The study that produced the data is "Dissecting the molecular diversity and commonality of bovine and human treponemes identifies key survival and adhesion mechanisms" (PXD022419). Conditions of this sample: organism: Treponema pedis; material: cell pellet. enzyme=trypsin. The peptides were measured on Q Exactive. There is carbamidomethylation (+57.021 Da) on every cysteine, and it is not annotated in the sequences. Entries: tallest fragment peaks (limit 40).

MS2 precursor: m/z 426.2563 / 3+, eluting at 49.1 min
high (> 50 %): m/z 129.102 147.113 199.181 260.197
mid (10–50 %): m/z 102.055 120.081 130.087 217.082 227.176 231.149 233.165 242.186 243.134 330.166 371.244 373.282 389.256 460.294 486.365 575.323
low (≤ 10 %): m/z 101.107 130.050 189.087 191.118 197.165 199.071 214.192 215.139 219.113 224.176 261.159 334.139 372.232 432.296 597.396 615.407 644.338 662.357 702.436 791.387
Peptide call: KLFADSELILK
Match confidence: 0.99
Chemical formula: C60H101N13O17; Error: +2.5 ppm; Bond coverage: 9 of 10; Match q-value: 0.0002; Protein match: proton-translocating NAD(P)(+) transhydrogenase (TPE_1738, S5ZNP3); Location: 54-64
Fragment annotation:
147.11 → y1
260.20 → y2
373.28 → y3
486.37 → y4
615.41 → y5
702.44 → y6
242.19 → b2
389.26 → b3
460.29 → b4
575.32 → b5
662.36 → b6
791.39 → b7
129.10 → y1-18
130.09 → y1-17
597.40 → y5-18
224.18 → b2-18
371.24 → b3-18
372.23 → b3-17
644.34 → b6-18
101.11 → a1
214.19 → a2
432.30 → a4
189.09 → SE-28 internal
191.12 → FA-28 internal
199.07 → SE-18 internal
199.18 → LI-28 internal
215.14 → EL-28 internal
217.08 → SE internal
219.11 → FA internal
227.18 → LI internal
233.17 → LF-28 internal
243.13 → EL internal
261.16 → LF internal
330.17 → SEL internal
334.14 → FAD internal
102.06 → E immonium
120.08 → F immonium